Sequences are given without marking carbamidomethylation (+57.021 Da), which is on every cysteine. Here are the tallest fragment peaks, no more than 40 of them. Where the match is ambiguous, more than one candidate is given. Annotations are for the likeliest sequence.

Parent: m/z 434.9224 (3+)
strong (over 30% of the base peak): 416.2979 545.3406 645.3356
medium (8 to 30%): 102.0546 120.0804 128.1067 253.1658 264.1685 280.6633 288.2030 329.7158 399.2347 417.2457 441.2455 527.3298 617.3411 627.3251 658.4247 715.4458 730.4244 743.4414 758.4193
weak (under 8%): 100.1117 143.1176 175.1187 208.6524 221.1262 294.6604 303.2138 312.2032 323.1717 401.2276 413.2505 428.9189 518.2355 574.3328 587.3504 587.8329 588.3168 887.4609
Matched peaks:
y2 +RK	303.2138
y3 +L	416.2979
y3²⁺	208.6524
y4 +E	545.3406
y5 +L	658.4247
y5²⁺	329.7158
y6 +G	715.4458
y9²⁺ +REF	574.3328
b2 +(ac)-LR	312.2032
b3 +E	441.2455
b3²⁺	221.1262
b4 +F	588.3168
b4²⁺	294.6604
b5 +G	645.3356
b5²⁺	323.1717
b6 +L	758.4193
b7 +E	887.4609
y4-H2O	527.3298
y4-H2O²⁺	264.1685
b5-H2O	627.3251
a1	128.1067
a3	413.2505
a5	617.3411
a6	730.4244
precursor-H2O³⁺	428.9189
internal ELR	399.2347
immonium E	102.0546
immonium F	120.0804
Ranking:
- (ac)-LREFGLELRK (0.90)
Calculated mass: 1301.7456 Da
Precursor error: -0.2 ppm
Residues whose order the peaks leave open: R9-K10

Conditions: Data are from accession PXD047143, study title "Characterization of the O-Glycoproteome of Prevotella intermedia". Sampled organism(s): Prevotella intermedia ATCC 25611 = DSM 20706. Recorded for this sample: strain: ATCC 25611. Digestion of the proteins employed trypsin. Instrument used: Orbitrap Fusion Lumos.